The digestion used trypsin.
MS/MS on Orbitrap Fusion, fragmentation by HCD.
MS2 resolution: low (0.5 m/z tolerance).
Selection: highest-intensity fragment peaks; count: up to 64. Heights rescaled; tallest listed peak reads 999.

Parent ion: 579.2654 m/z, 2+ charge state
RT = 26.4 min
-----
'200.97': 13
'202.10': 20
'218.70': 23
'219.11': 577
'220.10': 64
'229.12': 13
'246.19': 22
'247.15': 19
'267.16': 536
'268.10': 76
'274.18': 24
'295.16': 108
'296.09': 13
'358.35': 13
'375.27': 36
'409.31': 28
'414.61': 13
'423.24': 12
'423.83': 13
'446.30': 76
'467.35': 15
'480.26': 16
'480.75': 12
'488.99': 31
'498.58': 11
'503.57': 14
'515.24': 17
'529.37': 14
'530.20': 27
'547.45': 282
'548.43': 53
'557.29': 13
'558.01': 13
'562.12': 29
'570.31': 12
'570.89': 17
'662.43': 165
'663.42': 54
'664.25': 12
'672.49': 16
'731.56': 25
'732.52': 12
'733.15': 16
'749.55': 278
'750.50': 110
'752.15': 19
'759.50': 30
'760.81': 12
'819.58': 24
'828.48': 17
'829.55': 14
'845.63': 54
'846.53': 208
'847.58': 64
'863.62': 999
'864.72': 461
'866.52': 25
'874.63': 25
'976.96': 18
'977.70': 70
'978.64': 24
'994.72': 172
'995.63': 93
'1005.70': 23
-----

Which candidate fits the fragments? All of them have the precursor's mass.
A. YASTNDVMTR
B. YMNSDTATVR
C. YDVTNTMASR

(B)
Matches among the b and y ions: 2 for A, 10 for B and 1 for C.

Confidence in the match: very strong
Labelled peaks:
mz,ion
446.30,y4
547.45,y5
662.43,y6
749.55,y7
863.62,y8
994.72,y9
295.16,b2
409.31,b3
731.56,y7-H2O
845.63,y8-H2O
846.53,y8-NH3
977.70,y9-NH3
866.52,b8-H2O
267.16,a2
548.43,y5 M+1
663.42,y6 M+1
750.50,y7 M+1
847.58,y8-NH3 M+1
864.72,y8 M+1
978.64,y9-NH3 M+1
995.63,y9 M+1